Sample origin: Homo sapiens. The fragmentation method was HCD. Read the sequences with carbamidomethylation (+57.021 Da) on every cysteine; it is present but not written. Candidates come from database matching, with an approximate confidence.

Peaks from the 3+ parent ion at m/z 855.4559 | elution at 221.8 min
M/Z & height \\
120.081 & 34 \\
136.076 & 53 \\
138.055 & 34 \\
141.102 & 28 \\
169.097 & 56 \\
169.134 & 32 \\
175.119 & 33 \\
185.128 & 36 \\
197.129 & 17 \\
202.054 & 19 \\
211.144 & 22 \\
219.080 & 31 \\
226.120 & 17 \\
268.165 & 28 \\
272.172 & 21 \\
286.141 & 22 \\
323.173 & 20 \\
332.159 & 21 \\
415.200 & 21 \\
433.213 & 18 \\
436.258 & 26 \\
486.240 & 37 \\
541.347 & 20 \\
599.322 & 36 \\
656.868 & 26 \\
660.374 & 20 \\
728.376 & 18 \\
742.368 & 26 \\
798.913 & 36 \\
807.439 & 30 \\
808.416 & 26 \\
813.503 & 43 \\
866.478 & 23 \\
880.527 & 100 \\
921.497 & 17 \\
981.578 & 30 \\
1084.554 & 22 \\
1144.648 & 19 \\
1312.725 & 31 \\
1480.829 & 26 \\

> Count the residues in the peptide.
Peptide length = 25 residues.

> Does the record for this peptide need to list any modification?
Yes - oxidation on M2.

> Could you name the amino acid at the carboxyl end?
Arginine, i.e. R.

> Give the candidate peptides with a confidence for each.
{"AM(+15.99)PVAPGPALYPAPAYTPELGLVPR": "99%"}

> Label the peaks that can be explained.
880.527 [y8], 169.097 [internal-AP], 136.076 [Y immonium], 486.240 [b5], 185.128 [internal-AL], 599.322 [internal-PGPALY], 175.119 [y1], 169.134 [internal-PV-CO], 1312.725 [y12], 219.080 [b2], 981.578 [y9], 141.102 [internal-AP-CO], 268.165 [internal-PVA], 1480.829 [y14], 656.868 [y12++], 436.258 [internal-PGPAL], 1084.554 [b11], 332.159 [internal-YPA], 415.200 [b4], 272.172 [y2], 323.173 [internal-APGP], 541.347 [y5], 1144.648 [y10], 197.129 [internal-PV], 226.120 [internal-APG], 921.497 [b10]

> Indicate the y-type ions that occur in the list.
y1, y2, y5, y8, y9, y10, y12 and y14.

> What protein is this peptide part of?
Tyrosine-protein phosphatase non-receptor type 23 (PTPN23, Q9H3S7), residues 812 to 836.

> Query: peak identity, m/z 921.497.
m/z 921.497 corresponds to b10, i.e. the first 10 residues (AMPVAPGPAL), charge 1+.